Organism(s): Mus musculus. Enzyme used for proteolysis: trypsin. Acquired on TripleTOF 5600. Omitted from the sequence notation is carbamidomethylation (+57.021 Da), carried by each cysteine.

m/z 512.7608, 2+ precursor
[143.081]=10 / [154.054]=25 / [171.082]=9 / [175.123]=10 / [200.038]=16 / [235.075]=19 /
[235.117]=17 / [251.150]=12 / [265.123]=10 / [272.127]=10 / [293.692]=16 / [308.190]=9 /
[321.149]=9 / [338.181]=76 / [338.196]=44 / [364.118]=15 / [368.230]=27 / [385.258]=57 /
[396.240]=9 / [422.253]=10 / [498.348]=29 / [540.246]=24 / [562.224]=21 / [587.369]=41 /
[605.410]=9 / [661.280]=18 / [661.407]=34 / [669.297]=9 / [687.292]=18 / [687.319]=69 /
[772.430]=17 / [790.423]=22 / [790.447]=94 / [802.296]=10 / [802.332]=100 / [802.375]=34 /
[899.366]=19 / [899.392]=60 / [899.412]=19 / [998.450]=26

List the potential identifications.
SM[Oxidation]EYLPLR (0.99)

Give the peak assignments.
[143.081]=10 ? / [154.054]=25 ? / [171.082]=9 ? / [175.123]=10 ? / [200.038]=16 ? / [235.075]=19 b2 /
[235.117]=17 ? / [251.150]=12 ? / [265.123]=10 ? / [272.127]=10 ? / [293.692]=16 ? / [308.190]=9 ? /
[321.149]=9 ? / [338.181]=76 ? / [338.196]=44 ? / [364.118]=15 b3 / [368.230]=27 y3-NH3 / [385.258]=57 y3 /
[396.240]=9 ? / [422.253]=10 ? / [498.348]=29 y4 / [540.246]=24 ? / [562.224]=21 ? / [587.369]=41 ? /
[605.410]=9 ? / [661.280]=18 ? / [661.407]=34 y5 / [669.297]=9 ? / [687.292]=18 ? / [687.319]=69 ? /
[772.430]=17 y6-H2O / [790.423]=22 ? / [790.447]=94 y6 / [802.296]=10 ? / [802.332]=100 ? / [802.375]=34 ? /
[899.366]=19 ? / [899.392]=60 ? / [899.412]=19 ? / [998.450]=26 ?

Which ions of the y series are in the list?
y3, y4, y5 and y6.

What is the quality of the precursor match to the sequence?
The mass error is +1.1 ppm, as the calculated m/z is 512.7602.